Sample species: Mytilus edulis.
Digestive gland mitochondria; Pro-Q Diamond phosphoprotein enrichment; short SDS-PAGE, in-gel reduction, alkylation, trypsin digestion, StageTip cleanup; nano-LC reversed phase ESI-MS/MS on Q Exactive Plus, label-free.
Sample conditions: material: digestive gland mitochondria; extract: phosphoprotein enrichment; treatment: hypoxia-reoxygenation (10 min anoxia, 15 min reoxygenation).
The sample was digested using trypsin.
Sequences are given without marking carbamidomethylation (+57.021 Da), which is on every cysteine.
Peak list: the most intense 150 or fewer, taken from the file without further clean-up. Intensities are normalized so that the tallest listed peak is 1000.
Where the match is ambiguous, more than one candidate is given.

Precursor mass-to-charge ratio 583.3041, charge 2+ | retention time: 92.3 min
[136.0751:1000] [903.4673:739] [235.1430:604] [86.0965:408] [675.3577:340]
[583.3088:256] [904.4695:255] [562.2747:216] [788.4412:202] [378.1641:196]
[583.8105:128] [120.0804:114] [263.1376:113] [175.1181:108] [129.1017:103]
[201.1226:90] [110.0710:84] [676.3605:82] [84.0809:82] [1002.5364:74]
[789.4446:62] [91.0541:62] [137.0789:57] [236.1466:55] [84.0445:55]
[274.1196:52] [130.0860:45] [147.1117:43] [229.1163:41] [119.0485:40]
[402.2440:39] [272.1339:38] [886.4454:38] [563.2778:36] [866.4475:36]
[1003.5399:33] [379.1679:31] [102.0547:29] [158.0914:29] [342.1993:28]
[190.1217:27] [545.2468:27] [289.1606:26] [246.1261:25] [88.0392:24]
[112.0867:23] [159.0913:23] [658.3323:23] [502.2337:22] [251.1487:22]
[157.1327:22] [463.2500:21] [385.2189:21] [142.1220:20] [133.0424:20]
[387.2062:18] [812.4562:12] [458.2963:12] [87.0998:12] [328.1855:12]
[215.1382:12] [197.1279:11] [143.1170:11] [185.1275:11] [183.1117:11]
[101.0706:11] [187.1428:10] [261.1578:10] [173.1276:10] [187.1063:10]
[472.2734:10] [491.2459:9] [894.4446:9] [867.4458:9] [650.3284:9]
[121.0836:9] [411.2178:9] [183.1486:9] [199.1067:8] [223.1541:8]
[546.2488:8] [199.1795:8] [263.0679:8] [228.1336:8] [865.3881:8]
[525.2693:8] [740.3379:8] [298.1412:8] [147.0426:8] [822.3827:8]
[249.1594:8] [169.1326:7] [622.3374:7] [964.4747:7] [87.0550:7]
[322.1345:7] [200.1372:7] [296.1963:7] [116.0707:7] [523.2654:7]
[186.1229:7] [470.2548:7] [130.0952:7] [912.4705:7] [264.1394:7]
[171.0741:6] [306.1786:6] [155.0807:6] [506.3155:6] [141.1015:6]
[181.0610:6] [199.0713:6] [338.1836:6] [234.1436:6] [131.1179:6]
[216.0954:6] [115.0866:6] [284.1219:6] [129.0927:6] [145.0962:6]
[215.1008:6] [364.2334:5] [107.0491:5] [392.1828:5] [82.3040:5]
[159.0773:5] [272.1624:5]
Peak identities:
175.12 → y1
289.16 → y2
402.24 → y3
562.27 → y4
675.36 → y5
338.18 → y5++
788.44 → y6
903.47 → y7
1002.54 → y8
263.14 → b2
378.16 → b3
491.25 → b4
158.09 → y1-NH3
272.13 → y2-NH3
385.22 → y3-NH3
545.25 → y4-NH3
658.33 → y5-NH3
886.45 → y7-NH3
235.14 → a2
463.25 → a4
187.11 → internal-VD-CO
200.14 → internal-IN-CO
201.12 → internal-DI-CO
215.10 → internal-VD
228.13 → internal-IN
229.12 → internal-DI
246.13 → internal-LC-CO
274.12 → internal-LC
328.19 → internal-VDI
342.20 → internal-DIL
387.21 → internal-ILC
502.23 → internal-DILC
86.10 → imm L/I
87.06 → imm N
88.04 → imm D
112.09 → imm R-NH3
133.04 → imm C(cam)
136.08 → imm Y
87.10 → imm L/I 13C
137.08 → imm Y 13C
236.15 → a2 13C
264.14 → b2 13C
379.17 → b3 13C
546.25 → y4-NH3 13C
563.28 → y4 13C
676.36 → y5 13C
789.44 → y6 13C
904.47 → y7 13C
1003.54 → y8 13C
Matches:
1. YVDILCINR, very high, 99%
Modified residues: only the fixed ones
Elemental formula: C51H84N14O15S
Calculated mass: 1164.5961 Da
Precursor mass error: -2.1 ppm
Explained intensity: 76%
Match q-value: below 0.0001
Protein match: Beta-glucuronidase (MEDL_20590, A0A8S3RGV3)
Location: 454-462
Organism: Mytilus edulis
Neutral mass: 1164.594 Da
Order taken from the database: none